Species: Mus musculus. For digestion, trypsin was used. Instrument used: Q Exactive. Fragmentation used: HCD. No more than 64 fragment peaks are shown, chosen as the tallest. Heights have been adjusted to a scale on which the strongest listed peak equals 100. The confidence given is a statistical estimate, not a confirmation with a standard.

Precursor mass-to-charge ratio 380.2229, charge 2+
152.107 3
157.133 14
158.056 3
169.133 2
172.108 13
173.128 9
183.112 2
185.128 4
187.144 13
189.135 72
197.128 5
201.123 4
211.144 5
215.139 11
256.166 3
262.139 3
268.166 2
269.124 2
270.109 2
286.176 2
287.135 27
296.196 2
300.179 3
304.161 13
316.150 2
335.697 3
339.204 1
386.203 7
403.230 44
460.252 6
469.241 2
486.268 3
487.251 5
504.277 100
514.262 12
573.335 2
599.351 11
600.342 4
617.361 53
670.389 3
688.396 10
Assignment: AAITVQ(deam)R
Confidence: 99%
Formula: C32H58N10O11 | Mass error: +3.4 ppm | Bond coverage: 5 of 6 | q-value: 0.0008 | Order taken from the database: Q6-R7
Explained peaks: 504.277 (y4+) | 617.361 (y5+) | 403.230 (y3+) | 287.135 (y2-NH3+) | 157.133 (int(AI-CO)) | 187.144 (int(IT-CO)) | 304.161 (y2+) | 599.351 (y5-H2O+) | 215.139 (int(IT)) | 688.396 (y6+) | 173.128 (int(TV-CO)) | 386.203 (y3-NH3+) | 487.251 (y4-NH3+) | 197.128 (int(IT-H2O)) | 185.128 (int(AI)) | 201.123 (int(TV)) | 256.166 (b3+) | 670.389 (y6-H2O+) | 335.697 (y6-H2O++) | 300.179 (y5-H2O++) | 486.268 (y4-H2O+) | 183.112 (int(TV-H2O)) | 286.176 (int(AIT)) | 268.166 (int(AIT-H2O)) | 339.204 (b4-H2O+)